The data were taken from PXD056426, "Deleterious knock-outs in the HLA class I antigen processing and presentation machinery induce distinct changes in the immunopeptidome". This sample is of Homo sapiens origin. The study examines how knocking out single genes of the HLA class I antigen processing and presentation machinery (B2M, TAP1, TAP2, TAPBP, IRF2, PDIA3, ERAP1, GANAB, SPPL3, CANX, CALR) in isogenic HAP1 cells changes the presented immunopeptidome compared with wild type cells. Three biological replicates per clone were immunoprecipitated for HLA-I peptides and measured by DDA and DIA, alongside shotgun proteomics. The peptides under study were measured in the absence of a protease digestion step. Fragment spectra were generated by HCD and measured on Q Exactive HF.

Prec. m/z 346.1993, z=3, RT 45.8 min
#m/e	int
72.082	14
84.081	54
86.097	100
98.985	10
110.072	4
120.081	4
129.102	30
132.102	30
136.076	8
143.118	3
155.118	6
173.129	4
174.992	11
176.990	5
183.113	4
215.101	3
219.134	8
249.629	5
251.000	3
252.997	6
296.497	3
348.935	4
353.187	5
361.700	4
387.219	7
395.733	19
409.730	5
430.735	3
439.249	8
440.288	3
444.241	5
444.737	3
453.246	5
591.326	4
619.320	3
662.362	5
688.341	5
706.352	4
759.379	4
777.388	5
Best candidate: KAYERGISL 90%
Modifications: none
Calculated monoisotopic mass: 1035.5713 Da
Intensity explained: 56%
Bond coverage: 3 of 8
Protein's organism: Homo sapiens
Neutral mass: 1035.576 Da
Annotation:
mz,ion
84.08,immonium K-NH3
86.10,immonium L/I
132.10,y1
136.08,immonium Y
183.11,b2-NH3
219.13,y2
353.19,b6²⁺
409.73,b7²⁺
444.24,b8-H2O²⁺
444.74,b8-NH3²⁺
453.25,b8²⁺
688.34,b6-NH3